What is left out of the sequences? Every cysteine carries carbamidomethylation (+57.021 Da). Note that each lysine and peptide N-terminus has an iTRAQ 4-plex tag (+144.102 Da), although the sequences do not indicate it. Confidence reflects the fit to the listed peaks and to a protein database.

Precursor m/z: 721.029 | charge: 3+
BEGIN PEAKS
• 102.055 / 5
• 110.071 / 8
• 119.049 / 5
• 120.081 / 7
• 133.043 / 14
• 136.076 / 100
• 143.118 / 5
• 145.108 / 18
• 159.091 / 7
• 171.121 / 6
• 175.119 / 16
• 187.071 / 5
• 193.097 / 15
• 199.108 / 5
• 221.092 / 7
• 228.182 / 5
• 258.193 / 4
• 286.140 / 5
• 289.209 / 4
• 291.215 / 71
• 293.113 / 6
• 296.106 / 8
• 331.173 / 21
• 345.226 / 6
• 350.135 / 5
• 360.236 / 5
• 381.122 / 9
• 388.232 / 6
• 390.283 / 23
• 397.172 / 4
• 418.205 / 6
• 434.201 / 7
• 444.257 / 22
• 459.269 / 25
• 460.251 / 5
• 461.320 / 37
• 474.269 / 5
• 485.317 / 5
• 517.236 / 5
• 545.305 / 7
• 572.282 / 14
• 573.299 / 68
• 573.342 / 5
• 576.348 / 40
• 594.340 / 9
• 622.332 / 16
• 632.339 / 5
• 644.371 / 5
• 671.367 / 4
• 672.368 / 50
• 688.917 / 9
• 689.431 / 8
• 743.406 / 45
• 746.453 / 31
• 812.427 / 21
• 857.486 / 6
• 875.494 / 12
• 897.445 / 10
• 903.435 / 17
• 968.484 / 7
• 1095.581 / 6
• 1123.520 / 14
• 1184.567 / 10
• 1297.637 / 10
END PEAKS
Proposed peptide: ADIEVACYGYEGIDAVK, confident
Elemental formula: C90[13C]6H149N21[15N]2O31S | Intensity explained: 71% | Bond coverage: 15 of 16 | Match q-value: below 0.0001 | Organism: Mus musculus | Precursor neutral mass: 2160.065 Da
Fragment assignments: y1 +K at 291.215, y2 +V at 390.283, y3 +A at 461.320, y4 +D at 576.348, y5 +I at 689.431, y6 +G at 746.453, y7 +E at 875.494, y9 +GY at 1095.581, b2 +AD at 331.173, b3 +I at 444.257, b4 +E at 573.299, b5 +V at 672.368, b6 +A at 743.406, b7 +C at 903.435, b9 +YG at 1123.520, y7-18 at 857.486, a4 at 545.305, a5 at 644.371, internal-EG at 187.071, internal-YG-28 at 193.097, internal-YG at 221.092, internal-GID at 286.140, internal-YE at 293.113, internal-GYE at 350.135, internal-CYG at 381.122, E immonium at 102.055, C(cam) immonium at 133.043, Y immonium at 136.076, tag ion at 145.108

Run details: Organism(s): Mus musculus. The sample: material: sperm; itraq mix: Cmtm4 knockout and wild type. Digestion enzyme: trypsin. The instrument in this experiment was Q Exactive.